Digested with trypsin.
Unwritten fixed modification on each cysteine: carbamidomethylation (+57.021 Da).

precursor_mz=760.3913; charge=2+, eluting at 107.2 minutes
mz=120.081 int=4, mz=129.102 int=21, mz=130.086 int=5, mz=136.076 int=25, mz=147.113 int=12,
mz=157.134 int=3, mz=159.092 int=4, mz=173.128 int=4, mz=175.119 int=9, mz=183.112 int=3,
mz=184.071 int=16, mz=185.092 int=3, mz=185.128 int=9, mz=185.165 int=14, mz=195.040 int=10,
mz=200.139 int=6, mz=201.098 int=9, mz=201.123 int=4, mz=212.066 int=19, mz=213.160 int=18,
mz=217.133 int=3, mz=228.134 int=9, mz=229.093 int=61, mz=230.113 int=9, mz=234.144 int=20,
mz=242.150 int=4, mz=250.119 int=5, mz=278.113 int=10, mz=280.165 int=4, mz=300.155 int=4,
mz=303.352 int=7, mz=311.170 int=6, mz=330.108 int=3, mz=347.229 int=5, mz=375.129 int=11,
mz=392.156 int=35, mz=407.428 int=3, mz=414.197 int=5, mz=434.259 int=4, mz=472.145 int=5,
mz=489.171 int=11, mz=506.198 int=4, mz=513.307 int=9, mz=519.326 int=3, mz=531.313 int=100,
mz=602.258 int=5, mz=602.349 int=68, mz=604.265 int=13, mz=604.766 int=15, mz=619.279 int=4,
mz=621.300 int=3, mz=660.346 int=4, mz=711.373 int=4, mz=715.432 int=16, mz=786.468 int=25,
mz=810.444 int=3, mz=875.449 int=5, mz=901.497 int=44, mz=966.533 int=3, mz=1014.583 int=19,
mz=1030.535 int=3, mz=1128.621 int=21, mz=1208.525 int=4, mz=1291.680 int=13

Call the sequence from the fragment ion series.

The neutral mass of the precursor (m/z 760.3913, 2+) is 1518.768 Da.

The y ions, taken from the C-terminus, build up from water plus a proton (19.018):
y1 147.113: +128.095 = K
y2 234.144: +87.031 = S
y3 347.229: +113.085 = L/I
y4 434.259: +87.030 = S
y5 531.313: +97.054 = P
y6 602.349: +71.036 = A
y7 715.432: +113.083 = L/I
y8 786.468: +71.036 = A
y9 901.497: +115.029 = D
y10 1014.583: +113.086 = L/I
y11 1128.621: +114.038 = N
y12 1291.680: +163.059 = Y
Gap between the last y ion and the whole peptide (MH+): 228.10 = a gap that may be D + L/I, or E + V, or M + P, or N + N (this step gives no order)

b-ion ladder, read starting at the N-terminus, from a single proton (1.007):
b2 229.093: +228.086 = a gap that may be M + P, or N + N (this step gives no order)
b3 392.156: +163.063 = Y
b4 506.198: +114.042 = N
b5 619.279: +113.081 = L/I

Combined: [228.086 Da]YNLDALAPSLSK. These steps give only the mass of each gap. Read L as L or I.

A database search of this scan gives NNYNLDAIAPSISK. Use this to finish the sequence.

Gap 228.086 -> NN (228.086)
Total: 1518.768 Da calculated, 1518.768 Da from the precursor.

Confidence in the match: near certain, 99%
Matched peaks: [(129.102, "y1-H2O"), (130.086, "y1-NH3"), (136.076, "imm Y"), (147.113, "y1"), (157.134, "int. AI-CO"), (173.128, "int. SI-CO"), (183.112, "int. SI-H2O"), (185.092, "int. PS"), (185.128, "int. AI"), (200.139, "int. NL-CO"), (201.098, "a2"), (201.123, "int. SI"), (212.066, "b2-NH3"), (228.134, "int. NL"), (229.093, "b2"), (234.144, "y2"), (250.119, "int. NY-CO"), (278.113, "int. NY"), (300.155, "int. LDA"), (347.229, "y3"), (375.129, "b3-NH3"), (392.156, "b3"), (414.197, "int. NLDA"), (434.259, "y4"), (489.171, "b4-NH3"), (506.198, "b4"), (513.307, "y5-H2O"), (531.313, "y5"), (602.258, "b5-NH3"), (602.349, "y6"), (619.279, "b5"), (715.432, "y7"), (786.468, "y8"), (901.497, "y9"), (1014.583, "y10"), (1128.621, "y11"), (1291.680, "y12")]